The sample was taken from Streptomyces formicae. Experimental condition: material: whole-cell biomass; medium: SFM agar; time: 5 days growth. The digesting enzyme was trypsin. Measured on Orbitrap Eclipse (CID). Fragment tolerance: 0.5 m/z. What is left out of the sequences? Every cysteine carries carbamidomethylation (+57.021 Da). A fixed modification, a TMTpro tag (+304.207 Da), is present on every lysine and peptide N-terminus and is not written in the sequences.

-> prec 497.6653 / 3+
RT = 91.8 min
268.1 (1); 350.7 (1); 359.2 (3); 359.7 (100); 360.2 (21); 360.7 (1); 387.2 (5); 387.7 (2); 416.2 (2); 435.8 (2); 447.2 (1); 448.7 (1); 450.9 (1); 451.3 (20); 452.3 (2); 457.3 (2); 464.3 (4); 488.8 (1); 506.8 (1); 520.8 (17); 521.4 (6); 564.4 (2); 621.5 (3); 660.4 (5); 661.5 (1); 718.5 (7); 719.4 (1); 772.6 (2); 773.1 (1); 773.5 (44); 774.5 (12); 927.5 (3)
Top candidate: ILEIPGLK (0.99)
Modifications: only the fixed ones | Molecular formula: C58[13C]14H125N11[15N]4O17 | Calculated monoisotopic mass: 1489.9729 Da | Precursor error: +0.8 ppm | Bonds covered: 5 of 7 | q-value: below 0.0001 | Precursor neutral mass: 1489.974 Da | Order taken from the database: I1-E3
Annotated peaks: [(359.7, "y4++"), (387.2, "b4++"), (416.2, "y5++"), (435.8, "b5++"), (451.3, "y1+"), (452.3, "y1+ 13C"), (464.3, "b6++"), (520.8, "b7++"), (621.5, "y3+"), (660.4, "b3+"), (661.5, "b3+ 13C"), (718.5, "y4+"), (719.4, "y4+ 13C"), (773.5, "b4+"), (774.5, "b4+ 13C"), (927.5, "b6+")]